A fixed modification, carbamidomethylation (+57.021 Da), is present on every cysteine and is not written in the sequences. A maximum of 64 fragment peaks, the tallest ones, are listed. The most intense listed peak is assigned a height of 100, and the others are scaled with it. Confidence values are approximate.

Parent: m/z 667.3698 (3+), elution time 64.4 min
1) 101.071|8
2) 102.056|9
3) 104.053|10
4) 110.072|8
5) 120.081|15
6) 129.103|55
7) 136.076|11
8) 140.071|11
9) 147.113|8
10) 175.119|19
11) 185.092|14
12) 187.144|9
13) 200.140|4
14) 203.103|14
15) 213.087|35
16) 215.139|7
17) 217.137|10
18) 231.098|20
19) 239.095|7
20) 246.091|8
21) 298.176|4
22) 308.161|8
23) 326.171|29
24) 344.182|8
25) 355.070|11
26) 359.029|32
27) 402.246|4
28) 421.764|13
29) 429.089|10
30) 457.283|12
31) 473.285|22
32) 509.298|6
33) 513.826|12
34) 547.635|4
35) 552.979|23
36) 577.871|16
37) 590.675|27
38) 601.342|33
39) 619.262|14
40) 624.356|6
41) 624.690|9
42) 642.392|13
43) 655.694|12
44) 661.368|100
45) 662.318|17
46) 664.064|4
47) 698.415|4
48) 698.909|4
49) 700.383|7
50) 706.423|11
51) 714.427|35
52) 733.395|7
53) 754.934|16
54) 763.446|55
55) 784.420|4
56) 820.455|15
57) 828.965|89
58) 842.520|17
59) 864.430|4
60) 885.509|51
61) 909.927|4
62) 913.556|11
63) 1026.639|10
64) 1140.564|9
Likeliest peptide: ETIMNQEKLAKLQAQVR
Certainty: confident
Alternative assignments: none close
Modified residues: none; Matched intensity: 73%; Backbone bonds with an ion: 15 of 16; From protein: Transcription factor BTF3 (BTF3, P20290); Residues: 47-63; Organism: Homo sapiens
Fragment ions:
- imm(Q), 101.071
- a1, 102.056
- imm(M), 104.053
- y1, 175.119
- internal-TI-CO, 187.144
- internal-AK, 200.140
- a2, 203.103
- b2-H2O, 213.087
- internal-TI, 215.139
- b2, 231.098
- internal-MN, 246.091
- b3-H2O, 326.171
- b3, 344.182
- y3, 402.246
- y7 2+, 421.764
- y8 2+, 457.283
- y4, 473.285
- y9 2+, 513.826
- y14 3+, 552.979
- y10 2+, 577.871
- y15 3+, 590.675
- y5, 601.342
- y16 3+, 624.356
- y16 3+ iso1, 624.690
- y11 2+, 642.392
- precursor-H2O 3+, 661.368
- b12 2+, 700.383
- y12 2+, 706.423
- y6, 714.427
- y13-NH3 2+, 754.934
- y13 2+, 763.446
- y14-NH3 2+, 820.455
- y14 2+, 828.965
- y7, 842.520
- y15 2+, 885.509
- y8, 913.556
- y9, 1026.639
- b10-H2O, 1140.564

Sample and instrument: The biological source of the sample is Homo sapiens. Conditions of this sample: strain: K562; material: cytoplasmic fraction; extract: total protein; method: nanoLC-MS/MS Q Exactive Plus, data-dependent; fraction: unfractionated. Digested with trypsin. Fragmentation mode: HCD.